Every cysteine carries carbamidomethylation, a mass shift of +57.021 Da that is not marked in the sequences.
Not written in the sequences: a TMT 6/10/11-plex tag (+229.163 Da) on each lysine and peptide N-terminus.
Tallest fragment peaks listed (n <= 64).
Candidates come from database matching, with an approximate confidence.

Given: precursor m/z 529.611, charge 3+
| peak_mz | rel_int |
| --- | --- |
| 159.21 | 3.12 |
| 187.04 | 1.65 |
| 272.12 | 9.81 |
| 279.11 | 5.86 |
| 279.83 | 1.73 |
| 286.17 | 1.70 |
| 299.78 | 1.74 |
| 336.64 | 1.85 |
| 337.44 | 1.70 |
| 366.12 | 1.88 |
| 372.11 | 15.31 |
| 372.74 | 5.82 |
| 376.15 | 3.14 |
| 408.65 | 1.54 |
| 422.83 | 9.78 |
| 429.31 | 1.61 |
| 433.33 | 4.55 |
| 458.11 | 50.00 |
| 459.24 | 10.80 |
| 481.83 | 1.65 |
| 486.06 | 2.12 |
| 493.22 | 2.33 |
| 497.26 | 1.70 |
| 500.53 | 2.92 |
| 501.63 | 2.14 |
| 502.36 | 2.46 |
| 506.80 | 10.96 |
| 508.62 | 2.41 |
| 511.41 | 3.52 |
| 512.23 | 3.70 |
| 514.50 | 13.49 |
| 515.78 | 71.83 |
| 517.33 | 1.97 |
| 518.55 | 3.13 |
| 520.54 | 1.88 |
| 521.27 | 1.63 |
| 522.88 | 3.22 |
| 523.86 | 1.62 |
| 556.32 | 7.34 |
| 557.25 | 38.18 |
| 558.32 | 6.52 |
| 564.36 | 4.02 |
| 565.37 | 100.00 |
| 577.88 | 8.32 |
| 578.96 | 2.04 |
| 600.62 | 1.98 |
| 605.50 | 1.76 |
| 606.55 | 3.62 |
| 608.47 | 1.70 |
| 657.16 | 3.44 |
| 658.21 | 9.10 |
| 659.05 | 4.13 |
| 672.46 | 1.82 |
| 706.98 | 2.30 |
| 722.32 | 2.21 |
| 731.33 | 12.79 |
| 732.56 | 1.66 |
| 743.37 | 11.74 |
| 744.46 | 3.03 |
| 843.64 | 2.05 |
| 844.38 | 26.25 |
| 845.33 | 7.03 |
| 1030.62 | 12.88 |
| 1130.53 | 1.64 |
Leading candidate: EQEDLWVWPR - firm
Modified residues: only the fixed ones | Formula: C71[13C]4H108N17[15N]O20 | Monoisotopic mass: 1585.8092 Da | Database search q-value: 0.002 | Protein: Brevican core protein (Bcan, Q61361) | Position in protein: 465-474 | Taxon: Mus musculus | Observed mass: 1585.811 Da
Interpreted peaks:
272.12  y2 +PR
458.11  y3 +W
557.25  y4 +V
279.11  y4^2+
743.37  y5 +W
372.11  y5^2+
731.33  b4
844.38  b5 +L
422.83  b5^2+
1030.62  b6 +W
515.78  b6^2+
565.37  b7^2+ +V
658.21  b8^2+ +W
706.98  b9^2+ +P
506.80  b6-H2O^2+
556.32  b7-H2O^2+
558.32  y4 isotope
744.46  y5 isotope
845.33  b5 isotope

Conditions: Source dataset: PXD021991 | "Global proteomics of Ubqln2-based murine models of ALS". The study covers Homo sapiens and Mus musculus. Sample conditions: material: hippocampus; tmt channels: Ubqln2 knockout and wild type littermates mixed; method: TMT10-plex SPS-MS3, Orbitrap Fusion; fraction: 3. Protein cleavage by trypsin. Fragmentation was done with CID. Fragment tolerance: 0.5 m/z.